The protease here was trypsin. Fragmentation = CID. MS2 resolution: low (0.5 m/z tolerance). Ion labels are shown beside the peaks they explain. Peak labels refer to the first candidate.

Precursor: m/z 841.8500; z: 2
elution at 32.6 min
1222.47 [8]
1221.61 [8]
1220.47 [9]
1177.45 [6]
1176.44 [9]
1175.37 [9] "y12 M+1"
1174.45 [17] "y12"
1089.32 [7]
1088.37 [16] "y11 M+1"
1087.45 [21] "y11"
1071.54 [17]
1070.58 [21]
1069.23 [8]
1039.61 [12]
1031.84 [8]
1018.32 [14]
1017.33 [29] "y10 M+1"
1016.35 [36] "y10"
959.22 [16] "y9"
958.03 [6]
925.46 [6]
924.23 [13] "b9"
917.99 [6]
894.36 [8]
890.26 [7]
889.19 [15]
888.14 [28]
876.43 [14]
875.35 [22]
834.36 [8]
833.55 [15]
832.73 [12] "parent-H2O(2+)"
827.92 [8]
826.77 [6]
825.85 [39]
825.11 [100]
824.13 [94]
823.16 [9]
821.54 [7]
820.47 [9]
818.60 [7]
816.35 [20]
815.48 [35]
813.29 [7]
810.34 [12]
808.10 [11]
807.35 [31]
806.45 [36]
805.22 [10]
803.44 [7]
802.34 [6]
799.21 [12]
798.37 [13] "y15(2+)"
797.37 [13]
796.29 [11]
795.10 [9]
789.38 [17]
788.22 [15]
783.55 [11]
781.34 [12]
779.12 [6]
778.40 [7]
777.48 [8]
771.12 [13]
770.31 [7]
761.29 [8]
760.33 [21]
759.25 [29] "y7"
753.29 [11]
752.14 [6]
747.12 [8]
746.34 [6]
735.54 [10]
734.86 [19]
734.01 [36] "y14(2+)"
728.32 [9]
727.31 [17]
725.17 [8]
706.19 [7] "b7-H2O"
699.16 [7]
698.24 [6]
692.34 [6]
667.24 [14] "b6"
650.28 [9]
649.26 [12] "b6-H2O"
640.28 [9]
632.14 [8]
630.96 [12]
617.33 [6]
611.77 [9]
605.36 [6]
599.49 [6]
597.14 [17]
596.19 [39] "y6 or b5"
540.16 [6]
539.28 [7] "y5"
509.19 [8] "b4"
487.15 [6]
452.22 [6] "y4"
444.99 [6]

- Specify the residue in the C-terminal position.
  That is arginine (R).

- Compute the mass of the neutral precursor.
  Evaluating 2 × (m/z − 1.00728) gives 1681.685 Da.

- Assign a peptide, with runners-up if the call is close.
  SEYESAGAEYGSGYGR
Conf.: high, 99%
Alternatives: none

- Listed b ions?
  b4, b6 and b9.

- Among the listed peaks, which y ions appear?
  y4, y5, y7, y9, y10, y11, y12, y14 and y15.